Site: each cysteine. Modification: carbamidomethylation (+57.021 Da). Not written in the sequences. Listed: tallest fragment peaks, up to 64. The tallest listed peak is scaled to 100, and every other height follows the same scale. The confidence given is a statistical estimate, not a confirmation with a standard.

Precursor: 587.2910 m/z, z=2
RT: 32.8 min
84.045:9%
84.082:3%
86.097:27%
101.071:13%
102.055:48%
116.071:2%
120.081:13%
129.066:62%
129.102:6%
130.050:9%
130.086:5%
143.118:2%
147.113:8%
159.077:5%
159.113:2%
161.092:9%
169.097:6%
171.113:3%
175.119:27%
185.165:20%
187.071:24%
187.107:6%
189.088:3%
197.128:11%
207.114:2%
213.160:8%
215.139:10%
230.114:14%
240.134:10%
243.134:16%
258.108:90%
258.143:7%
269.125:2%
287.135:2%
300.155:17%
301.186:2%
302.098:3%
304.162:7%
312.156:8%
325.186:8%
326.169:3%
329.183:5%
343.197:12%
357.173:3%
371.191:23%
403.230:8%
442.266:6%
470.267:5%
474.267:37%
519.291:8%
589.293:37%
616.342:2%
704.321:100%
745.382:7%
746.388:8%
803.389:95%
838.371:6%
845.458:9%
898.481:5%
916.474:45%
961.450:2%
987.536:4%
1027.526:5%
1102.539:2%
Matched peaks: 84.045 imm. E-H2O | 86.097 imm. L/I | 101.071 a2 | 102.055 imm. E | 129.066 b2 | 143.118 int AV-CO | 159.077 int GE-CO | 171.113 int AV | 175.119 y1 | 185.165 int LV-CO | 187.071 int GE | 213.160 int LV | 215.139 int EL-CO | 230.114 a3 | 243.134 int EL | 258.108 b3 | 287.135 y2-NH3 | 300.155 int GEL | 302.098 int DDA | 304.162 y2 | 343.197 a4 | 371.191 b4 | 403.230 y3 | 474.267 y4 | 589.293 y5 | 704.321 y6 | 803.389 y7 | 916.474 y8 | 1102.539 y10
Ranking: {"AGELVDDAVER": "secure"}
Modifications: none
Molecular formula: C48H80N14O20
Monoisotopic mass: 1172.5673 Da
Precursor mass error: +0.1 ppm
Backbone bonds with an ion: 10 of 10
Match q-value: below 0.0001
Order not fixed by the main ion series: none

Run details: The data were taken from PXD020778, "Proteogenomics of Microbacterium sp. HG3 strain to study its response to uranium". Taxonomy: Microbacterium sp. Conditions of this sample: strain: HG3. Digestion was done with trypsin. Source instrument: Q Exactive HF.